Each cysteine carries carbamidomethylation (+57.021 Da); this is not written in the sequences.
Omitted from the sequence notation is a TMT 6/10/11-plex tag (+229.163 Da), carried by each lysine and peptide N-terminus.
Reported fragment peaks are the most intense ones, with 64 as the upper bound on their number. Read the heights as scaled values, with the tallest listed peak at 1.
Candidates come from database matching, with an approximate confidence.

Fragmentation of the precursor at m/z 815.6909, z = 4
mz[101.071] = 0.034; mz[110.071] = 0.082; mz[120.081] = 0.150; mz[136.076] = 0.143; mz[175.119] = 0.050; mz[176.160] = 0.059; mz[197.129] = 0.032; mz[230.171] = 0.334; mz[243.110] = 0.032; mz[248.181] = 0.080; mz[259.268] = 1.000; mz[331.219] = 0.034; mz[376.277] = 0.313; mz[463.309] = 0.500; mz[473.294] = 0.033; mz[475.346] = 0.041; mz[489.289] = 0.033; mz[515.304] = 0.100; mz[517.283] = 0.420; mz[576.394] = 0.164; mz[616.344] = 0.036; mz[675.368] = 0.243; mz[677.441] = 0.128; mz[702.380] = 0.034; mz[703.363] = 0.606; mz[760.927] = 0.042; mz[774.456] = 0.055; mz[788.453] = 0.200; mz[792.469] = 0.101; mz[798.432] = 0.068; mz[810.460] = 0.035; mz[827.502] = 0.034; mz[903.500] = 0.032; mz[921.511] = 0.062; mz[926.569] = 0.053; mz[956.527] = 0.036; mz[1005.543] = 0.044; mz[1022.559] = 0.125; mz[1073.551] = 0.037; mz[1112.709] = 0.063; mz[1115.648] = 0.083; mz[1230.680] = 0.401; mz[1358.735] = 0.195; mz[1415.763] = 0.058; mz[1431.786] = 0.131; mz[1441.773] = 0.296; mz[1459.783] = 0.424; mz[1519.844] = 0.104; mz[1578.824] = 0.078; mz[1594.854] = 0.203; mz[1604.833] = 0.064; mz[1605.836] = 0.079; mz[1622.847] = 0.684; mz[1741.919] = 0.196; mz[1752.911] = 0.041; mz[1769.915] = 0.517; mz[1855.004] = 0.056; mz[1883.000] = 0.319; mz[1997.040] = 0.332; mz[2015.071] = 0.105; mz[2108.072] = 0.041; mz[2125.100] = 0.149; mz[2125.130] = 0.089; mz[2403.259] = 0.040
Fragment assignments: {"y1 +K": 376.28, "y2 +S": 463.31, "y3 +L": 576.39, "y4 +T": 677.44, "y5 +D": 792.47, "y6 +E": 921.51, "y7 +T": 1022.56, "b3 +GID": 515.30, "b6 +ENK": 1115.65, "b7 +D": 1230.68, "b8 +Q": 1358.74, "b9 +T": 1459.78, "b10 +Y": 1622.85, "b11 +F": 1769.92, "b12 +L": 1883.00, "b13 +N": 1997.04, "b14 +Q": 2125.10, "y5-H2O": 774.46, "y6-H2O": 903.50, "b9-H2O": 1441.77, "b10-H2O": 1604.83, "b14-NH3": 2108.07, "a9": 1431.79, "a10": 1594.85, "a11": 1741.92, "a12": 1855.00, "internal NQ": 243.11, "internal KD": 473.29, "immonium Q": 101.07, "immonium F": 120.08, "immonium Y": 136.08, "intact tag": 230.17, "b10-H2O isotope": 1605.84}
Peptide: GIDENKDQTYFLNQLTEDTLSK
Confidence: firm, 99%
Alternatives: none in contention
Modified residues: only the fixed ones; Chemical formula: C135[13C]12H234N31[15N]3O48; Calculated monoisotopic mass: 3258.7228 Da; Matched intensity: 63%; Observed mass: 3258.734 Da; Residues the ladder does not order: G1-D3, E4-K6
Likely co-fragmented peptide: LKLPSDEYDVPLLITDR (3+), giving y1 175.12, y7 827.50, y8 926.57, b6 1112.71, b9 1519.84

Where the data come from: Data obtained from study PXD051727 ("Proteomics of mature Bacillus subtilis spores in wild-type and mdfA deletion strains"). Organism: Bacillus subtilis PY79. Experimental condition: strain: PY79; material: mature spores; extract: high pH reversed-phase peptide fraction; fraction: 4. Proteins were cut into peptides with trypsin. Recorded on Orbitrap Fusion.